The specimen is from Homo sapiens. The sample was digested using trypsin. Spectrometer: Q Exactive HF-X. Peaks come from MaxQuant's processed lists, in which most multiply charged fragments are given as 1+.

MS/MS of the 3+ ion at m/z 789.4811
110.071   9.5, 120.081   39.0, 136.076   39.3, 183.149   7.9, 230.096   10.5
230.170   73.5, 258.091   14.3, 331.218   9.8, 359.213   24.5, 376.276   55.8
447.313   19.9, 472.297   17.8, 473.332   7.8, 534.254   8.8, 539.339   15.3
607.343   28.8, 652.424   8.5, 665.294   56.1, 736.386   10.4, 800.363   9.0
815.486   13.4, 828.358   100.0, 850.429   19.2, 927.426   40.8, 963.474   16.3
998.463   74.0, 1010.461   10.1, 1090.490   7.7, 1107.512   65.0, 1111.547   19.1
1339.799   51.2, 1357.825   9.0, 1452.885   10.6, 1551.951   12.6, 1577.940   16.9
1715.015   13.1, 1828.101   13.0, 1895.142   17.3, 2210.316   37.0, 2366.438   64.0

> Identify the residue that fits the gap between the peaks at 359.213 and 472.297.
A gap of 113.084 fits leucine or isoleucine (L/I), residue mass 113.084.

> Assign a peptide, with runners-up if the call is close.
* [TMT6plex]-ELPLQK[TMT6plex]GDIVYIYK[TMT6plex], probability 99%

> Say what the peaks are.
136.076 is Imm-Y, 230.170 is tag ion, 331.218 is a1+, 359.213 is b1+, 376.276 is y1+, 472.297 is b2+, 539.339 is y2+, 652.424 is y3+, 815.486 is y4+, 1339.799 is b8+, 1452.885 is b9+, 1551.951 is b10+, 1715.015 is b11+, 1828.101 is b12+, 1895.142 is y12+, 2366.438 is precursor+

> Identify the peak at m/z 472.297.
m/z 472.297 represents b2+, namely the first 2 residues (EL), charge 1+.

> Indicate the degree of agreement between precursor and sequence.
Since the calculated m/z is 789.4816, the error works out to -0.6 ppm.

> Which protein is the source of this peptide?
Sorbin and SH3 domain-containing protein 1 (SORBS1, Q9BX66), residues 811 to 824.